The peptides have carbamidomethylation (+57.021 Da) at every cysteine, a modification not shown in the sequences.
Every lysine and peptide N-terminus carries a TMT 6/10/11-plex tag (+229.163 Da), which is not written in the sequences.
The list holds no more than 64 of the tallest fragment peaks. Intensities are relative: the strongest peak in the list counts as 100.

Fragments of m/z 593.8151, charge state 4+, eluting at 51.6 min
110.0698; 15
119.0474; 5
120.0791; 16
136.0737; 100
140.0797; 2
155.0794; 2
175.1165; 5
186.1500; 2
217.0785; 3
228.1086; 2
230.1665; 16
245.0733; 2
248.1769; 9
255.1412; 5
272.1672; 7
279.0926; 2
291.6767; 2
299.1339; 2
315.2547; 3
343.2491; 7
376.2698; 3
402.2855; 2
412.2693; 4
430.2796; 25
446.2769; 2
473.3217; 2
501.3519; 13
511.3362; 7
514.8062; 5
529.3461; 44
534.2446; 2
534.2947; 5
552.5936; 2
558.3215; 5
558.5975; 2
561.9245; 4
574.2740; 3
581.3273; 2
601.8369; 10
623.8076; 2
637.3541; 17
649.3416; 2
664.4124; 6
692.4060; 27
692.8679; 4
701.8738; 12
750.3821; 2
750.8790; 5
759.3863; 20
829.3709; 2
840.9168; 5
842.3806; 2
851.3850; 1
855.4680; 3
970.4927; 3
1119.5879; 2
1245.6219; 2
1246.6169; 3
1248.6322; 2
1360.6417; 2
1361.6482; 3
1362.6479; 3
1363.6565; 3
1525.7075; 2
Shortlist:
* ISVYYN[Deamidated]EASSHKYVPR - 99%
Modifications: deamidation on N6; Precursor mass error: -11.2 ppm; Share of listed intensity explained: 81%; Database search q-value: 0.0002; Taxon: Mus musculus
Fragment matches:
136.0737	imm Y
529.3461	b3
692.4060	b4
430.2796	b2
759.3863	y11^2
637.3541	y9^2
230.1665	cleaved tag
110.0698	imm H
501.3519	a3
701.8738	y10^2
601.8369	y8^2
511.3362	b3-H2O
272.1672	y2
343.2491	b1
664.4124	a4
558.3215	y7^2
534.2947	y4
175.1165	y1
840.9168	y12^2
255.1412	y2-NH3
514.8062	y6^2
750.8790	y11-NH3^2
412.2693	b2-H2O
692.8679	y10-H2O^2
217.0785	internal-N[Deamidated]E-CO
970.4927	b6
855.4680	b5
315.2547	a1
245.0733	internal-N[Deamidated]E
446.2769	y5^2
279.0926	internal-YN[Deamidated]
750.3821	y11-H2O^2
402.2855	a2

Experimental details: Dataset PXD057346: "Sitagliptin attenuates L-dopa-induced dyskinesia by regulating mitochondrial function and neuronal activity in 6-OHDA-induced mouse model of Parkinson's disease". Species sampled: Mus musculus. Sample details: run type: fraction series; material: striatum; mixed conditions: vehicle + L-dopa and sitagliptin + L-dopa; fraction: fraction 09. Proteins were cut into peptides with trypsin. The measurements used Orbitrap Exploris 240 as the mass spectrometer and HCD for fragmentation.